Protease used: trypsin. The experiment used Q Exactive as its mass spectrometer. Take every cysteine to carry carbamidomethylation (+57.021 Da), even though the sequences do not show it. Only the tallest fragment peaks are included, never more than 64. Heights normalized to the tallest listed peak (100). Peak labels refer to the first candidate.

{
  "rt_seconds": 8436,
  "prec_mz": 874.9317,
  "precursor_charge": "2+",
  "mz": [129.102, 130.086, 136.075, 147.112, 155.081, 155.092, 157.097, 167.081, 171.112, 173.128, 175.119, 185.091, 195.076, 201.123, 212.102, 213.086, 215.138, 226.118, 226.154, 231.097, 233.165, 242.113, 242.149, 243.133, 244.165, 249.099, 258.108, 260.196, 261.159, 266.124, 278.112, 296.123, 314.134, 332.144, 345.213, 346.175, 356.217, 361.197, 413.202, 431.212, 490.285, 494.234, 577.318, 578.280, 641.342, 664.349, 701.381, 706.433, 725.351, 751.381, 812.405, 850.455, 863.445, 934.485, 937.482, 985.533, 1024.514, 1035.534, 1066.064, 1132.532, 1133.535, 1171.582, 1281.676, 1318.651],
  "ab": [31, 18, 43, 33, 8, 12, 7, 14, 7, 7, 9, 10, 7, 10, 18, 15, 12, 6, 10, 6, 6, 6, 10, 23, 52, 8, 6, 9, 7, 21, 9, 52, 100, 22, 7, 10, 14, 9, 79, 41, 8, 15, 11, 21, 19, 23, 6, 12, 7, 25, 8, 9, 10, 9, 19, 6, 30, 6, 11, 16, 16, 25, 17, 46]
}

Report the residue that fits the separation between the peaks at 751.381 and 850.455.
Observed 99.074, residue mass 99.068, matched to valine (V).

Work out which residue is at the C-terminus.
The residue is lysine (K).

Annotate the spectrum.
* 147.112 = y1 +K
* 260.196 = y2 +I
* 490.285 = y4 +TE
* 577.318 = y5 +S
* 664.349 = y6 +S
* 751.381 = y7 +S
* 850.455 = y8 +V
* 937.482 = y9 +S
* 1024.514 = y10 +S
* 1171.582 = y11 +F
* 1318.651 = y12 +F
* 231.097 = b2 +(+42.01)-ST
* 332.144 = b3 +T
* 431.212 = b4 +V
* 578.280 = b5 +F
* 725.351 = b6 +F
* 129.102 = y1-H2O
* 130.086 = y1-NH3
* 213.086 = b2-H2O
* 314.134 = b3-H2O
* 413.202 = b4-H2O
* 173.128 = int. TV-CO
* 201.123 = int. TV
* 215.138 = int. EI-CO
* 243.133 = int. EI

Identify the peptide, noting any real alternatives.
* (+42.01)-STTVFFSSVSSSTEIK (almost certain)

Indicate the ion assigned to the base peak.
The peak at m/z 314.134 is assigned to b3-H2O, which represents the first 3 residues (STT), charge 1+ after loss of water.

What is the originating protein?
SH3 domain-binding glutamic acid-rich-like protein 3 (zgc:153284, A0A671VR41), residues 2 to 17.

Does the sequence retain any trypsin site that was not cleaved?
None were missed.